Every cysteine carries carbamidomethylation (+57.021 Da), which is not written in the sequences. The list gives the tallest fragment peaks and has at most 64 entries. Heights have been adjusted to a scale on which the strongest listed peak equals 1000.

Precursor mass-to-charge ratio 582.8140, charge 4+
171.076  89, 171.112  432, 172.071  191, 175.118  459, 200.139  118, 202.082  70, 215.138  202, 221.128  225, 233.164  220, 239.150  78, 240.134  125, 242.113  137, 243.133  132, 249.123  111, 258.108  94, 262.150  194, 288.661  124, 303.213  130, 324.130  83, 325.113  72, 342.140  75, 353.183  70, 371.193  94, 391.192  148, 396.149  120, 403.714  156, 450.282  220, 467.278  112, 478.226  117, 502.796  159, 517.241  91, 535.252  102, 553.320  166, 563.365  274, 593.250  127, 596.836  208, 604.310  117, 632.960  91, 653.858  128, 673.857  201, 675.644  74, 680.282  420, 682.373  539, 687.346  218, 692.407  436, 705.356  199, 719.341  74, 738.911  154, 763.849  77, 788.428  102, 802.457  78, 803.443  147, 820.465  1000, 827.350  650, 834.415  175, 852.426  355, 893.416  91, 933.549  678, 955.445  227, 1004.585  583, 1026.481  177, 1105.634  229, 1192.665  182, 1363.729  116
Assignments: 175.118 y(1), 303.213 y(2), 450.282 y(3), 563.365 y(4), 692.407 y(5), 820.465 y(6), 933.549 y(7), 467.278 y(7) 2+, 1004.585 y(8), 502.796 y(8) 2+, 1105.634 y(9), 553.320 y(9) 2+, 1192.665 y(10), 596.836 y(10) 2+, 653.858 y(11) 2+, 1363.729 y(12), 682.373 y(12) 2+, 738.911 y(13) 2+, 171.112 b(2), 604.310 b(6), 705.356 b(7), 353.183 b(7) 2+, 852.426 b(8), 802.457 y(6)-H2O, 803.443 y(6)-NH3, 673.857 y(12)-NH3 2+, 687.346 b(7)-H2O, 788.428 b(8)-CH4SO, 834.415 b(8)-H2O, 172.071 int. GN, 202.082 int. NS, 215.138 int. EL-CO, 221.128 int. TF-CO, 243.133 int. EL, 249.123 int. TF, 258.108 int. QE, 371.193 int. IQE
Proposed sequence: GLKM(+15.99)SATFIGNSTAIQELFKR (65%); else GLKM(+15.99)ASTFIGNSTAIQELFKR (10%); else GLKM(+31.99)AATFIGNSTAIQELFKR (5%)
More than one sequence is compatible with the scan.
Observed mass: 2327.227 Da

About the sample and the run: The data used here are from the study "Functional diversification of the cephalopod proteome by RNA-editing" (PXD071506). The study covers Homo sapiens and Doryteuthis pealeii. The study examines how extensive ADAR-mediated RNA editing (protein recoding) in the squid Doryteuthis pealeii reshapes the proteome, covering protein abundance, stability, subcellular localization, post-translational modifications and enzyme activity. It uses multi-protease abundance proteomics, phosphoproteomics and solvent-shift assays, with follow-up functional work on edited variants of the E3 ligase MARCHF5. Proteins were subjected to digestion with trypsin. The measurements used Orbitrap Exploris 480 as the mass spectrometer and HCD for fragmentation.